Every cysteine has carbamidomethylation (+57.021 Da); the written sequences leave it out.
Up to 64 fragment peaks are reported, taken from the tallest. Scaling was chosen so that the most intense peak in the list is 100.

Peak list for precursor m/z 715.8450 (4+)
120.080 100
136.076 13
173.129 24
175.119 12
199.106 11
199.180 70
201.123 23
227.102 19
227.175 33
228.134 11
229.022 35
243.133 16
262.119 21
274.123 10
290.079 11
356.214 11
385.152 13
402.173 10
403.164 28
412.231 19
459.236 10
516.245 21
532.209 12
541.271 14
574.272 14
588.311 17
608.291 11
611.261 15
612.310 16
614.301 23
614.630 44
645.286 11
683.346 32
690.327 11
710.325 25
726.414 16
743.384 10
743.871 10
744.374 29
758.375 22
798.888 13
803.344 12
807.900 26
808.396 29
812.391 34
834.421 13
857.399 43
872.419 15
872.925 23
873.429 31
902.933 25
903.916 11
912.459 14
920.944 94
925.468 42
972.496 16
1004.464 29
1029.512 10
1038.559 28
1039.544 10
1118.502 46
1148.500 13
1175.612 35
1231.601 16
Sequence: LLECLEFDPEEFYHLLEAAEGHAK (65%) or LLECLEFNPEEFYHLLEAAEGHAK via the M+1 peak (35%)
Observed mass: 2859.351 Da
Ions assigned, assuming the first: 120.080 -> immonium F; 136.076 -> immonium Y; 199.106 -> int(PE-CO); 199.180 -> a2; 201.123 -> y2-NH3; 227.102 -> int(PE); 227.175 -> b2; 243.133 -> int(LE); 274.123 -> int(CL); 290.079 -> int(EC); 356.214 -> b3; 385.152 -> int(LEC-H2O); 403.164 -> int(LEC); 412.231 -> y4; 516.245 -> b4; 532.209 -> int(ECLE); 541.271 -> y5; 588.311 -> y11^2+; 612.310 -> y6; 614.301 -> y16^3+; 614.630 -> y16^3+ isotope; 683.346 -> y7; 743.384 -> y13^2+; 758.375 -> b6; 798.888 -> y14-H2O^2+; 807.900 -> y14^2+; 808.396 -> y14^2+ isotope; 812.391 -> y8; 872.419 -> y15^2+; 872.925 -> y15^2+ isotope; 873.429 -> y15^2+ 2nd isotope; 920.944 -> y16^2+; 925.468 -> y9; 1038.559 -> y10; 1175.612 -> y11

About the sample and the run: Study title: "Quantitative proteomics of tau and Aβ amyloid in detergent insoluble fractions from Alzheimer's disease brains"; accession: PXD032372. The material is from Homo sapiens. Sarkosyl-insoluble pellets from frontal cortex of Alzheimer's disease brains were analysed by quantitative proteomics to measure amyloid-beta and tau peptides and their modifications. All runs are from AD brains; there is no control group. Recorded for this sample: material: frontal cortex; clinical group: Alzheimer's disease. Cleaved with trypsin. Fragmentation by HCD; spectra measured on Orbitrap Eclipse.